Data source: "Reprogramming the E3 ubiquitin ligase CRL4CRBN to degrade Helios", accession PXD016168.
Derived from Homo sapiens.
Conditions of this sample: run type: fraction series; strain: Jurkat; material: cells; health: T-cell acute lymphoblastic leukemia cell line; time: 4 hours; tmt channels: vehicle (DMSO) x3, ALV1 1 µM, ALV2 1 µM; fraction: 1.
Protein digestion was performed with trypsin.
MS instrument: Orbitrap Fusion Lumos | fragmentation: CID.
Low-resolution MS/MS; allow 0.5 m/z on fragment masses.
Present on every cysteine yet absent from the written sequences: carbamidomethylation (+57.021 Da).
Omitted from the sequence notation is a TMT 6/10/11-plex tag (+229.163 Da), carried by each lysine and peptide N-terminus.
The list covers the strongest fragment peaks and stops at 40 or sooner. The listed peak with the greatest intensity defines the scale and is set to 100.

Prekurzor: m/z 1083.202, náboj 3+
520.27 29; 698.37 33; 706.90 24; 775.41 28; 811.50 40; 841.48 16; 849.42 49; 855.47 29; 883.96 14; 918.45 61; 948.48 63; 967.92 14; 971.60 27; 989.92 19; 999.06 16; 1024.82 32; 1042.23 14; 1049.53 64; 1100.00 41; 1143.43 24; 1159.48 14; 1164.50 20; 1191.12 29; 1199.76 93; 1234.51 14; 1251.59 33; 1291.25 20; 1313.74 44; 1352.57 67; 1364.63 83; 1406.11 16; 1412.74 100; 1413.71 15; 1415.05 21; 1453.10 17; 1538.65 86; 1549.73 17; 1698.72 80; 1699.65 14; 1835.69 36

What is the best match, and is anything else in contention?
IGQGILCIDNVHCGETSDSISLETPFR (0.99)

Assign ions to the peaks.
520.27 y4 | 849.42 y7 | 1049.53 y9 | 1164.50 y10 | 1251.59 y11 | 1352.57 y12 | 1538.65 y14 | 1698.72 y15 | 1835.69 y16 | 918.45 y16 2+ | 967.92 y17 2+ | 1024.82 y18 2+ | 1453.10 y26 2+ | 698.37 b5 | 811.50 b6 | 971.60 b7 | 1313.74 b10 | 1412.74 b11 | 706.90 b11 2+ | 1549.73 b12 | 775.41 b12 2+ | 855.47 b13 2+ | 883.96 b14 2+ | 948.48 b15 2+ | 999.06 b16 2+ | 1100.00 b18 2+ | 1143.43 b19 2+ | 1364.63 b23 2+ | 1415.05 b24 2+ | 989.92 b16-H2O 2+ | 1191.12 b20-H2O 2+ | 1291.25 b22-H2O 2+ | 1406.11 b24-H2O 2+ | 1199.76 b9 or b20 2+ | 1234.51 y11-NH3 or b21-H2O 2+ | 1413.71 b11 13C | 1699.65 y15 13C

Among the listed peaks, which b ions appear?
b5, b6, b7, b10, b11, b12, b13, b14, b15, b16, b18, b19, b23 and b24.

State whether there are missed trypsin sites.
None were missed.

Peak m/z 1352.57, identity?
m/z 1352.57: y12, the last 12 residues (TSDSISLETPFR), charge 1+.